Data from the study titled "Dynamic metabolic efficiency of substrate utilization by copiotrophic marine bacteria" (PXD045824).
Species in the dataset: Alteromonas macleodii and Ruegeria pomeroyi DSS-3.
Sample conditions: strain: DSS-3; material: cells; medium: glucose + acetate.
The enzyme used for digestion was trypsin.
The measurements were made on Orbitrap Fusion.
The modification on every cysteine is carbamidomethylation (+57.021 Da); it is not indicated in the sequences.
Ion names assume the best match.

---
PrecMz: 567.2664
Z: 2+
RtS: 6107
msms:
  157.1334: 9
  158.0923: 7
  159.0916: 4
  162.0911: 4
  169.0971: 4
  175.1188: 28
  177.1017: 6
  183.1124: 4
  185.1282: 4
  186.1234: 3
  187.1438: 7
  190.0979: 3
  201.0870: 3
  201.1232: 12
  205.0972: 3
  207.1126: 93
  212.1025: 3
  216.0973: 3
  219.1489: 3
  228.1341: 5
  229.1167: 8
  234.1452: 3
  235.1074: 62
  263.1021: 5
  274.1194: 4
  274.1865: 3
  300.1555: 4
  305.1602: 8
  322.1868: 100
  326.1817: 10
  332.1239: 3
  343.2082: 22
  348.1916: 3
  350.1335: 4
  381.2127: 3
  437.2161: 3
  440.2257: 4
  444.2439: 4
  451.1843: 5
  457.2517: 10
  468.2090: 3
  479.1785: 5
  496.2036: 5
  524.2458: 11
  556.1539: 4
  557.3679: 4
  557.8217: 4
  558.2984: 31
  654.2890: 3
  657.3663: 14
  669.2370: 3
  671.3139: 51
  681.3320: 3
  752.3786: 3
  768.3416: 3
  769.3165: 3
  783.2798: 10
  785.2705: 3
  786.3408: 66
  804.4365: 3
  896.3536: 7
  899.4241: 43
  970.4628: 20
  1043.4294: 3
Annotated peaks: 322.1868: y2, 207.1126: a2, 786.3408: y6, 235.1074: b2, 671.3139: y5, 899.4241: y7, 175.1188: y1, 970.4628: y8, 201.1232: int ID-CO, 524.2458: y4, 157.1334: int AI-CO, 229.1167: int ID, 305.1602: y2-NH3, 158.0923: y1-NH3, 263.1021: int DF, 185.1282: int AI, 300.1555: int AID, 350.1335: int DFS, 769.3165: y6-NH3, 437.2161: y3, 348.1916: b3, 332.1239: int DFS-H2O, 654.2890: y5-NH3
Assignment: YAIDFSDFR [99%]
Mods: none
Elemental formula: C53H72N12O16
Calculated mass: 1132.5189 Da
Error: -0.6 ppm
Share of listed intensity explained: 71%
Bond coverage: 8 of 8
Protein match: site-specific DNA-methyltransferase (adenine-specific) (SPO1926, Q5LS45)
Position in protein: 695-703
Organism: Ruegeria pomeroyi
Precursor neutral mass: 1132.518 Da
Residues whose order the peaks leave open: none